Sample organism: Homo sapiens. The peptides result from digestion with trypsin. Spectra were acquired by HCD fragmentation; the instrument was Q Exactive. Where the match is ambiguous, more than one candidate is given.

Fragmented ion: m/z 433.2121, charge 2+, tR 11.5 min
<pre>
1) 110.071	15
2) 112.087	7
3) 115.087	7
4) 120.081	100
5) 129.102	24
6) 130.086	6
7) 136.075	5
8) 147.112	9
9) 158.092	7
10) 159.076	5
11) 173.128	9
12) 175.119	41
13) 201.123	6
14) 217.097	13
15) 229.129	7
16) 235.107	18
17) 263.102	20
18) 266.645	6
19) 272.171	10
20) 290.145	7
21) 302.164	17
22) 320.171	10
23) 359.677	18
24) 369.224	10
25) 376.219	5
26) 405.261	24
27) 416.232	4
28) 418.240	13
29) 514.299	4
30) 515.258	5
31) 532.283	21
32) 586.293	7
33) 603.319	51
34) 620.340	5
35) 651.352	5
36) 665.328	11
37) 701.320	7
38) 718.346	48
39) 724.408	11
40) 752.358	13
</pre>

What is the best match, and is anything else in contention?
FDANKDR (0.99)

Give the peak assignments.
112.087 (imm. R-NH3), 120.081 (imm. F), 158.092 (y1-NH3), 175.119 (y1), 235.107 (a2), 263.102 (b2), 266.645 (y4++), 290.145 (y2), 302.164 (y5++), 359.677 (y6++), 418.240 (y3), 515.258 (y4-NH3), 532.283 (y4), 586.293 (y5-NH3), 603.319 (y5), 701.320 (y6-NH3), 718.346 (y6)

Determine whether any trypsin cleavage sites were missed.
1, located after K5.

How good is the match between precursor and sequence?
Calculated m/z: 433.2118; error: +0.8 ppm.

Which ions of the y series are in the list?
y1, y2, y3, y4, y5 and y6.

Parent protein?
Glucose-6-phosphate isomerase (GPI, P06744), residues 30 to 36.